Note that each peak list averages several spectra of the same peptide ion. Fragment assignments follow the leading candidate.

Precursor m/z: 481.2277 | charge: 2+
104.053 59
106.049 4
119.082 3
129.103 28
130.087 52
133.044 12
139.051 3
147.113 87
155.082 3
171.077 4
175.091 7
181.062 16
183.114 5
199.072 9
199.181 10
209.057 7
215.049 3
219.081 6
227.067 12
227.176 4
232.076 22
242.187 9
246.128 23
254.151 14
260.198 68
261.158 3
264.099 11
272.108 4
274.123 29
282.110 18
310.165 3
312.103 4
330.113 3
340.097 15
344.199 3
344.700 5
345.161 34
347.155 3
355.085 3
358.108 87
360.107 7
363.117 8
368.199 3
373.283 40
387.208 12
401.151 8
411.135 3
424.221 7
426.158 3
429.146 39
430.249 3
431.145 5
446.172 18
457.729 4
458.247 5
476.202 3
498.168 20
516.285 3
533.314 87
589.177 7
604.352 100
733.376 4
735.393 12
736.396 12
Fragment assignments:
147.11: y1 +K
260.20: y2 +L
373.28: y3 +L
533.31: y4 +C[+57.0215]
604.35: y5 +A
735.39: y6 +M
368.20: y6^2
227.07: b2 +Q[-17.0265]D
358.11: b3 +M
429.15: b4 +A
589.18: b5 +C[+57.0215]
129.10: y1-H2O
130.09: y1-NH3
242.19: y2-H2O
516.29: y4-NH3
209.06: b2-H2O
340.10: b3-H2O
411.14: b4-H2O
199.07: a2
330.11: a3
401.15: a4
199.18: int LL-CO
227.18: int LL
232.08: int AC[+57.0215]
246.13: int C[+57.0215]L-CO
274.12: int C[+57.0215]L
345.16: int AC[+57.0215]L
363.12: int MAC[+57.0215]
387.21: int C[+57.0215]LL
458.25: int AC[+57.0215]LL
476.20: int MAC[+57.0215]L
104.05: imm(M)
133.04: imm(C(cam))
ID: Q[-17.0265]DMAC[+57.0215]LLK (confidence 99%)
Matched intensity: 81%

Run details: Taxon: Homo sapiens. Fragmentation | HCD.